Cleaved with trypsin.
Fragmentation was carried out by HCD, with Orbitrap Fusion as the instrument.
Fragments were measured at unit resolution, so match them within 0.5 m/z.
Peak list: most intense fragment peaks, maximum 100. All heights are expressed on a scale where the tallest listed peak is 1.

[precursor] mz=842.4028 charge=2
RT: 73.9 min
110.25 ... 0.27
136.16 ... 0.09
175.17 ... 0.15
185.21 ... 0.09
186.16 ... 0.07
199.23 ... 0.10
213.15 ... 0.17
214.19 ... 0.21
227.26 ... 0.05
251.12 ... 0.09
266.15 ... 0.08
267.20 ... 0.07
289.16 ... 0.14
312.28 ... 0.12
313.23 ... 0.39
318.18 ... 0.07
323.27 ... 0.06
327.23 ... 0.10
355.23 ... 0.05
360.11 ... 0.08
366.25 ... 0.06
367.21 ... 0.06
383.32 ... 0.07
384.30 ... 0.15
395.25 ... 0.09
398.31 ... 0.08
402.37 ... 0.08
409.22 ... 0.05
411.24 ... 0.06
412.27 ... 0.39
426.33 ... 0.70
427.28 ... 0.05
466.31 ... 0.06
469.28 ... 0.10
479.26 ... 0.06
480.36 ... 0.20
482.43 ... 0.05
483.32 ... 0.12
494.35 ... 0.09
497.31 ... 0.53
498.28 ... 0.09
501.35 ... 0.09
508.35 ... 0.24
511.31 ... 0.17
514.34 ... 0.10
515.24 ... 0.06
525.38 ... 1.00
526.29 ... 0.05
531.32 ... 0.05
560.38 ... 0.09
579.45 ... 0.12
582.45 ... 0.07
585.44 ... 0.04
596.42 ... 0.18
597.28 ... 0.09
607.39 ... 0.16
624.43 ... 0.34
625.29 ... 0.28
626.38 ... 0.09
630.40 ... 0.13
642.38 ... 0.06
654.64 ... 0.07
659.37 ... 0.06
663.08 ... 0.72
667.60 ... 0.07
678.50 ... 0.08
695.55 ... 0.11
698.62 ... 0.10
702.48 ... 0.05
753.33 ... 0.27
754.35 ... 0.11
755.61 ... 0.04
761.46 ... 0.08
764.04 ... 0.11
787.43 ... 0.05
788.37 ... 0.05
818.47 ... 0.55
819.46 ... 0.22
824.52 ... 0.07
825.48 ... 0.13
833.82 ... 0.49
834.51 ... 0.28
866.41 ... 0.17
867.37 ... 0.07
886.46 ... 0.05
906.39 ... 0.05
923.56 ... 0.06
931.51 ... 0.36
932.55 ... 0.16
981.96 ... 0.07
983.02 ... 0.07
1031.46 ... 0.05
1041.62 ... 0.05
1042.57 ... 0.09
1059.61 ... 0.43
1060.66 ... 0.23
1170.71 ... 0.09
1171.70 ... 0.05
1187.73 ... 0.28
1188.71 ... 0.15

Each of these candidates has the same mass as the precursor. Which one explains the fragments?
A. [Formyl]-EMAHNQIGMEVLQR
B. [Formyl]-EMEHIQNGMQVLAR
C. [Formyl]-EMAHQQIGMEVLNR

Answer: C ([Formyl]-EMAHQQIGMEVLNR). The counts of b and y ions that match are 12 for A, 7 for B and 22 for C.

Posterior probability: 0.85
Interpreted peaks: 175.17 [y1]; 402.37 [y3]; 501.35 [y4]; 630.40 [y5]; 761.46 [y6]; 818.47 [y7]; 931.51 [y8]; 466.31 [y8^2]; 1059.61 [y9]; 1187.73 [y10]; 663.08 [y11^2]; 764.04 [y13^2]; 360.11 [b3]; 497.31 [b4]; 625.29 [b5]; 753.33 [b6]; 866.41 [b7]; 923.56 [b8]; 384.30 [y3-18]; 483.32 [y4-18]; 1041.62 [y9-18]; 1042.57 [y9-17]; 479.26 [b4-18]; 906.39 [b8-17]; 469.28 [a4]; 289.16 [b2 or y2]; 698.62 [y12^2 or b12^2]; 833.82 [p-18^2]; 110.25 [H immonium]; 498.28 [b4 isotope]; 626.38 [b5 isotope]; 754.35 [b6 isotope]; 819.46 [y7 isotope]; 867.37 [b7 isotope]; 932.55 [y8 isotope]; 1060.66 [y9 isotope]; 1188.71 [y10 isotope]